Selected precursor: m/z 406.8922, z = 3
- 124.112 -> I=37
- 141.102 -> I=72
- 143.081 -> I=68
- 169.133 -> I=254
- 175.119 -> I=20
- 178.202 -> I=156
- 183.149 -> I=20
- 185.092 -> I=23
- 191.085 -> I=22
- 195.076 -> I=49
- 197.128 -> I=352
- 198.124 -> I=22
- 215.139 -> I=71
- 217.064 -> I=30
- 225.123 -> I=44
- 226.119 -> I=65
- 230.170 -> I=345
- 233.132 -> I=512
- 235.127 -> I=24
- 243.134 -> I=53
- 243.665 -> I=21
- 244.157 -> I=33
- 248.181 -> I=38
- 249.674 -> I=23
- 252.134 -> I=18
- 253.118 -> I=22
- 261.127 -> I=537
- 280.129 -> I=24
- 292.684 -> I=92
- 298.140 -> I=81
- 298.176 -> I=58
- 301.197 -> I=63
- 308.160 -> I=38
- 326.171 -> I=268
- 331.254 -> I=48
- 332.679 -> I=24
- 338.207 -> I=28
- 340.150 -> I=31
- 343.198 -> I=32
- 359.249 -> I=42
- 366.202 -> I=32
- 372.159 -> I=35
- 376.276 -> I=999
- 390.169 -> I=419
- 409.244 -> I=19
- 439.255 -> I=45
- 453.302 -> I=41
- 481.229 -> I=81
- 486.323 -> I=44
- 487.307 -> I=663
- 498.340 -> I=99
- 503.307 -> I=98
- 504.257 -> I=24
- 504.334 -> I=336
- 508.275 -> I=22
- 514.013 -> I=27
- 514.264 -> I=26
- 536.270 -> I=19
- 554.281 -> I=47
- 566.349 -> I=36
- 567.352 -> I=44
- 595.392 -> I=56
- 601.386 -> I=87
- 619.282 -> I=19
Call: M(ox)LEIDPQK(tmt)
Match confidence: probable
PTMs: oxidation on M1 and a TMT 6/10/11-plex tag on K8
Molecular formula: C50[13C]4H92N11[15N]O17S
Calculated monoisotopic mass: 1217.6529 Da
Precursor mass error: +1.6 ppm
Bond coverage: 5 of 7
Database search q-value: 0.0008
Protein match: Acetyl-CoA acetyltransferase, mitochondrial (Acat1, Q8QZT1)
Location: 363-370
Taxon: Mus musculus
Ions assigned:
- 124.112 -> I=37 "?"
- 141.102 -> I=72 "?"
- 143.081 -> I=68 "?"
- 169.133 -> I=254 "?"
- 175.119 -> I=20 "?"
- 178.202 -> I=156 "?"
- 183.149 -> I=20 "?"
- 185.092 -> I=23 "?"
- 191.085 -> I=22 "?"
- 195.076 -> I=49 "?"
- 197.128 -> I=352 "b2-CH4SO"
- 198.124 -> I=22 "int. PQ-CO"
- 215.139 -> I=71 "int. LE-CO"
- 217.064 -> I=30 "?"
- 225.123 -> I=44 "int. LE-H2O"
- 226.119 -> I=65 "int. PQ"
- 230.170 -> I=345 "whole tag"
- 233.132 -> I=512 "a2"
- 235.127 -> I=24 "?"
- 243.134 -> I=53 "int. LE"
- 243.665 -> I=21 "?"
- 244.157 -> I=33 "y2-NH3^2"
- 248.181 -> I=38 "?"
- 249.674 -> I=23 "?"
- 252.134 -> I=18 "?"
- 253.118 -> I=22 "?"
- 261.127 -> I=537 "b2"
- 280.129 -> I=24 "?"
- 292.684 -> I=92 "y3-NH3^2"
- 298.140 -> I=81 "?"
- 298.176 -> I=58 "?"
- 301.197 -> I=63 "y3^2"
- 308.160 -> I=38 "?"
- 326.171 -> I=268 "b3-CH4SO"
- 331.254 -> I=48 "?"
- 332.679 -> I=24 "?"
- 338.207 -> I=28 "?"
- 340.150 -> I=31 "?"
- 343.198 -> I=32 "?"
- 359.249 -> I=42 "y1-NH3"
- 366.202 -> I=32 "?"
- 372.159 -> I=35 "b3-H2O"
- 376.276 -> I=999 "y1"
- 390.169 -> I=419 "b3"
- 409.244 -> I=19 "?"
- 439.255 -> I=45 "b4-CH4SO"
- 453.302 -> I=41 "?"
- 481.229 -> I=81 "?"
- 486.323 -> I=44 "y2-H2O"
- 487.307 -> I=663 "y2-NH3"
- 498.340 -> I=99 "?"
- 503.307 -> I=98 "?"
- 504.257 -> I=24 "?"
- 504.334 -> I=336 "y2"
- 508.275 -> I=22 "?"
- 514.013 -> I=27 "?"
- 514.264 -> I=26 "?"
- 536.270 -> I=19 "?"
- 554.281 -> I=47 "b5-CH4SO"
- 566.349 -> I=36 "?"
- 567.352 -> I=44 "?"
- 595.392 -> I=56 "?"
- 601.386 -> I=87 "y3"
- 619.282 -> I=19 "?"

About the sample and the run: Sampled organism(s): Mus musculus. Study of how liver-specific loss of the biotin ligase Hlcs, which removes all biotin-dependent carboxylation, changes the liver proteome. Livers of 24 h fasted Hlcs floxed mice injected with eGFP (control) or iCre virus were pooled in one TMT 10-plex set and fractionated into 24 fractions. Sample details: run type: fraction series; material: liver; genotype: Hlcs floxed; time: 24 h fasted; tmt mix: eGFP-injected control and iCre-injected Hlcs liver knockout; fraction: 9. Proteolysis was carried out with trypsin. Spectra were recorded on Orbitrap Fusion Lumos using HCD fragmentation.